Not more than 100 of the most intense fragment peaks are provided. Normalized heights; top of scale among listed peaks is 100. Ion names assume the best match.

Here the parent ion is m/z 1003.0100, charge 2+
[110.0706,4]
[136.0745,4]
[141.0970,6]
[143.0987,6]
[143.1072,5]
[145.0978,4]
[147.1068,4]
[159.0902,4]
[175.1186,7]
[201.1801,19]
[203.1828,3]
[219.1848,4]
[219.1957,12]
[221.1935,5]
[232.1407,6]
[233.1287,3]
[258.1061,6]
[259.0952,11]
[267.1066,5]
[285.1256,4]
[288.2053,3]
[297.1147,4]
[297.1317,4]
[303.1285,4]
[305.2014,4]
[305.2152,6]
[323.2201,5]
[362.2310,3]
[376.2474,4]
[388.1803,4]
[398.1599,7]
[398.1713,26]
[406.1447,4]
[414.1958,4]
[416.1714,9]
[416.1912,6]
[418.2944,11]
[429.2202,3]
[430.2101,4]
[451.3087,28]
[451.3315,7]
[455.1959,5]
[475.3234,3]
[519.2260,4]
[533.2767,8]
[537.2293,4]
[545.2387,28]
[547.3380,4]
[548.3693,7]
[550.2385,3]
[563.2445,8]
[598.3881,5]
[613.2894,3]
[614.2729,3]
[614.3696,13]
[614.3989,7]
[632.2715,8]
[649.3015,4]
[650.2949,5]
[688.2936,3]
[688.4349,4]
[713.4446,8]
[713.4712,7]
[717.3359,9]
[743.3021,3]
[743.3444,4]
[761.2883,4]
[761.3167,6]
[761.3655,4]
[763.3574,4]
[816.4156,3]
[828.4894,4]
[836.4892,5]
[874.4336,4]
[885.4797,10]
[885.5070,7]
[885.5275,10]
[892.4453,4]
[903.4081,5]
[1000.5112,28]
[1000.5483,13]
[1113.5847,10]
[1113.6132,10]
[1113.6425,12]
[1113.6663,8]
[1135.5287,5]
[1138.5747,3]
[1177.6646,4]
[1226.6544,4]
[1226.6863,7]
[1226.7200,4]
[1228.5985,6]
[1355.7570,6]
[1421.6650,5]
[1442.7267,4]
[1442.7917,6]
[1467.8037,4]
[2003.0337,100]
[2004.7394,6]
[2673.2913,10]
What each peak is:
136.07: Imm-Y
258.11: b3
297.11: b4-H2O
303.13: int(GSGT)
388.18: a5
398.17: b5-H2O
416.17: b5
545.24: b6-H2O
563.24: b6
614.37: y2
632.27: b7-H2O
713.44: y3
761.32: b8-H2O
828.49: y4
885.51: y5
1000.51: y6
1113.61: y7
1226.69: y8
1355.76: y9
1442.79: y10
Possible identities:
* (ac)-AGSGTFSEIIDGDVYK(itraq8), probability 0.99
Molecular formula: C82[13C]7H137N20[15N]O31
Mass error: +3.0 ppm
Precursor neutral mass: 2004.005 Da
Stretches of unproven order: A1-S3, G4-T5, Y15-K16

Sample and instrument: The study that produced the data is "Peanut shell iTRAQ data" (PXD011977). Sample from Arachis hypogaea. Sample conditions: run type: fraction series; material: shell; extract: high-pH reversed-phase peptide fraction; itraq channels: mixed treatment conditions. Protease used: trypsin. Mass spectrometer used: TripleTOF 5600.